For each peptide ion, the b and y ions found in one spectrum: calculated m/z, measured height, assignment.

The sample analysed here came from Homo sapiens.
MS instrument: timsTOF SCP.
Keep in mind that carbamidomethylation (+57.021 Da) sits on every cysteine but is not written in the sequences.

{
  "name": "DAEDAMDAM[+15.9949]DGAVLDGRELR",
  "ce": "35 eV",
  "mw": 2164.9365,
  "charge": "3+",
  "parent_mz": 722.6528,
  "moz": [315.688, 316.114, 417.246, 429.743, 431.141, 479.277, 502.178, 514.796, 543.307, 600.820, 630.368, 633.218, 674.338, 709.856, 745.395, 767.370, 832.890, 868.409, 925.922, 990.443, 1085.606],
  "relInt": [66, 100, 11, 60, 63, 38, 55, 13, 42, 67, 39, 69, 51, 33, 41, 53, 73, 47, 39, 69, 31],
  "assignment": ["y5 2+", "b3", "y3", "y7 2+", "b4", "y8 2+", "b5", "y9 2+", "y10 2+", "y11 2+", "y5", "b6", "y12 2+", "y13 2+", "y6", "y14 2+", "y15 2+", "y16 2+", "y17 2+", "y18 2+", "y10"]
}

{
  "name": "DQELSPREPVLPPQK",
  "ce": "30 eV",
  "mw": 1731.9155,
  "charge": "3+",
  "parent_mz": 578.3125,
  "moz": [372.224, 373.135, 469.277, 526.754, 532.317, 573.251, 580.843, 624.359, 680.901, 745.422, 778.482, 793.912, 955.448],
  "relInt": [79, 30, 47, 100, 84, 45, 77, 44, 66, 46, 55, 22, 32],
  "assignment": ["y3", "b3", "y4", "b9 2+", "y9 2+", "b5", "y10 2+", "y11 2+", "y12 2+", "y13 2+", "y7", "b14 2+", "b8"]
}

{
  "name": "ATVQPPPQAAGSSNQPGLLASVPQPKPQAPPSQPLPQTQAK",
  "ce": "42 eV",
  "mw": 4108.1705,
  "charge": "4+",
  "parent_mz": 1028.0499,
  "moz": [272.160, 400.219, 447.256, 497.272, 594.325, 646.354, 672.367, 785.452, 819.436, 882.504, 890.473, 961.510, 1019.558, 1112.608, 1148.126, 1194.648],
  "relInt": [66, 100, 71, 26, 74, 97, 68, 84, 39, 40, 51, 36, 77, 17, 93, 40],
  "assignment": ["b3", "b4", "y4", "b5", "b6", "y12 2+", "y6", "y7", "b8", "y8", "b9", "b10", "y19 2+", "y21 2+", "y22 2+", "y11"]
}

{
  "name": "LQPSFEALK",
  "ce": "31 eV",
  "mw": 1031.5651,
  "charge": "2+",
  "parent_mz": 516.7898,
  "moz": [260.197, 331.234, 460.277, 573.303, 607.345, 694.377, 773.383, 791.430, 886.467, 919.488],
  "relInt": [41, 59, 36, 21, 24, 31, 40, 100, 5, 17],
  "assignment": ["y2", "y3", "y4", "b5", "y5", "y6", "b7", "y7", "b8", "y8"]
}